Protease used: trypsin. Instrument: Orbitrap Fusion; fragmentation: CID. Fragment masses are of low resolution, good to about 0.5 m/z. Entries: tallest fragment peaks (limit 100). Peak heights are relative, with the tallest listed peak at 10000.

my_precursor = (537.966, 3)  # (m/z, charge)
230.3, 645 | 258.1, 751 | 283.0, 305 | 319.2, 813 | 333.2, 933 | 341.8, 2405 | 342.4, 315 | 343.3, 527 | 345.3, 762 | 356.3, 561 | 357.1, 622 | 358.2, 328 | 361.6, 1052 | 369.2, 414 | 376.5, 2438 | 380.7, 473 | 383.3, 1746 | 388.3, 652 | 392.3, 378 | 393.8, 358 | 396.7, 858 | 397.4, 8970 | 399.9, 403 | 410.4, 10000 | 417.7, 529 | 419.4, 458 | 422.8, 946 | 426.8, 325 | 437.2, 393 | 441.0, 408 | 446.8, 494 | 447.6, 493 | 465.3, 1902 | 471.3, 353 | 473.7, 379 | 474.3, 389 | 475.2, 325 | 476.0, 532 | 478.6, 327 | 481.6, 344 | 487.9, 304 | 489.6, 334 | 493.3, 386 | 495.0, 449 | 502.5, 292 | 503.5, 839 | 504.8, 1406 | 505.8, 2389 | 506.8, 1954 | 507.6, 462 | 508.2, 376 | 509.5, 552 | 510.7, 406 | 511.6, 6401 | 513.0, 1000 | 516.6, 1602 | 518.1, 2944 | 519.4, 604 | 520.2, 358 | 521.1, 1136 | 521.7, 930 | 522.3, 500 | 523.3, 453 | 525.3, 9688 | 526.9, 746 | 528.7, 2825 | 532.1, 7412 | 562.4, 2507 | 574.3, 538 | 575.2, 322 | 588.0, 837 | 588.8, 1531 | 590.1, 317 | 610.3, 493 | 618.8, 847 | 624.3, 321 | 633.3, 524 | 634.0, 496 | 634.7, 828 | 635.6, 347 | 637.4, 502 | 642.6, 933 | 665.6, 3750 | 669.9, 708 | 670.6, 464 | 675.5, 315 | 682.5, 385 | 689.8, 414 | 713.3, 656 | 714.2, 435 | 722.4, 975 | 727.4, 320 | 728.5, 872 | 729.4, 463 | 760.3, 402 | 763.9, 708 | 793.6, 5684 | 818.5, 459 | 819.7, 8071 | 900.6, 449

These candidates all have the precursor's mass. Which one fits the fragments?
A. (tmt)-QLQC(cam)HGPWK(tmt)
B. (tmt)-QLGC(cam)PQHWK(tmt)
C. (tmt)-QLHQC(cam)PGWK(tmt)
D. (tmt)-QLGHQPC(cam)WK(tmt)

Answer: D ((tmt)-QLGHQPC(cam)WK(tmt)).

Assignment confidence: 0.99
Fragment ions: {"y1": 376.5, "y2": 562.4, "y3": 722.4, "y4": 819.7, "y4++": 410.4, "b4": 665.6, "b4++": 333.2, "b5": 793.6, "b5++": 397.4, "prec-H2O+++": 532.1}